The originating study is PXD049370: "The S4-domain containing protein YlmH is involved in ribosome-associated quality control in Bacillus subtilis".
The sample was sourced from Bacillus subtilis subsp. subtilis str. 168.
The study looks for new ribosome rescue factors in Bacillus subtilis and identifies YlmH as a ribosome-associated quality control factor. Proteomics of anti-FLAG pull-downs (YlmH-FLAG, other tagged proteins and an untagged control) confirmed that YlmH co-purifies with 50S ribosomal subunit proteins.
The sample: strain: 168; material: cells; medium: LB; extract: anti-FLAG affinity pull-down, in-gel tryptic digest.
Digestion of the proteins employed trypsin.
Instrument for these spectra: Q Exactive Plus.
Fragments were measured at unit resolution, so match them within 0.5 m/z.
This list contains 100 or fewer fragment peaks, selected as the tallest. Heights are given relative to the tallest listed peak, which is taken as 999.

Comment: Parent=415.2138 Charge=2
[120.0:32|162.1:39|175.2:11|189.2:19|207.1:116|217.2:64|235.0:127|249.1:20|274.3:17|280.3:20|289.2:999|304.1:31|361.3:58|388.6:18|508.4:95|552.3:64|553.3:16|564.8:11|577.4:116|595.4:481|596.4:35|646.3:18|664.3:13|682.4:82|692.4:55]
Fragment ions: y1 +R 175.2, y2 +V 274.3, y3 +S 361.3, y4 +F 508.4, y5 +S 595.4, y6 +S 682.4, b2 +FS 235.0, y5-H2O 577.4, y5-H2O(2+) 289.2, b2-H2O 217.2, b3-H2O 304.1, a2 207.1, y5 M+1 596.4
Proposed peptide: FSSFSVR - 0.99
Modified residues: none; Elemental formula: C38H56N10O11; Calculated mass: 828.4130 Da; Explained intensity: 87%; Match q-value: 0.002; Protein: 3'-5' exonuclease DinG (dinG, P54394); Residues: 214-220; Organism: Bacillus subtilis; Measured neutral mass: 828.413 Da